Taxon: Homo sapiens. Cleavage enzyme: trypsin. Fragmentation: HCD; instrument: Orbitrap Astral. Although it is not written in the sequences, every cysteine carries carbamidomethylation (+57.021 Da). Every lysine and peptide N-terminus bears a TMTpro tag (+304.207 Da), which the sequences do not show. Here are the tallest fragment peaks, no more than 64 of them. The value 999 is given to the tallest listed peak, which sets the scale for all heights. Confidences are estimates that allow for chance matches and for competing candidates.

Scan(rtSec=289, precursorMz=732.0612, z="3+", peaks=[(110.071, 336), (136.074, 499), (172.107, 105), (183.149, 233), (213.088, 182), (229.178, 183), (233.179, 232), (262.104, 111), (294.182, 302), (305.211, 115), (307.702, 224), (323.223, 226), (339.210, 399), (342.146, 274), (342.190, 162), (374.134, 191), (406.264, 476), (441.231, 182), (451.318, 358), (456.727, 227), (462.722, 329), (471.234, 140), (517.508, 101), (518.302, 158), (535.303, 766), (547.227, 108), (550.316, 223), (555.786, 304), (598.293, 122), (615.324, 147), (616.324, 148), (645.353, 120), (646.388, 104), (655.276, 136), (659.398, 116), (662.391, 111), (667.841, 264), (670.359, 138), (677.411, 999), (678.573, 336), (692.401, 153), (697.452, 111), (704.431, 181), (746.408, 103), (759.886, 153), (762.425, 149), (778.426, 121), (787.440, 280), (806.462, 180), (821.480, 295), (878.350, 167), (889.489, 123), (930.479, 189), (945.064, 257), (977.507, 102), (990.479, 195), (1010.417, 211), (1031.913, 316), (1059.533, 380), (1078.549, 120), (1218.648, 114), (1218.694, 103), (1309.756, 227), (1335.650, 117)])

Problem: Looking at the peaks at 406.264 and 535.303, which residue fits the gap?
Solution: The spacing of 129.039 matches glutamate (E), whose residue mass is 129.043.

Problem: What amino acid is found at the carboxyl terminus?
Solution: Lysine, K.

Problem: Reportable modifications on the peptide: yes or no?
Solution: None.

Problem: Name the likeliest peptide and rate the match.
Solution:
- TEPNETTPLTEPEK, probability 0.99

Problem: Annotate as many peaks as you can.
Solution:
y1: 451.32
y3: 677.41
y3 2+: 339.21
y4: 806.46
y8: 1218.69
b1: 406.26
b2: 535.30
b4: 746.41
y3-H2O: 659.40
y5-H2O: 889.49
y7-H2O 2+: 550.32
b7-H2O: 1059.53
internal PLTE: 441.23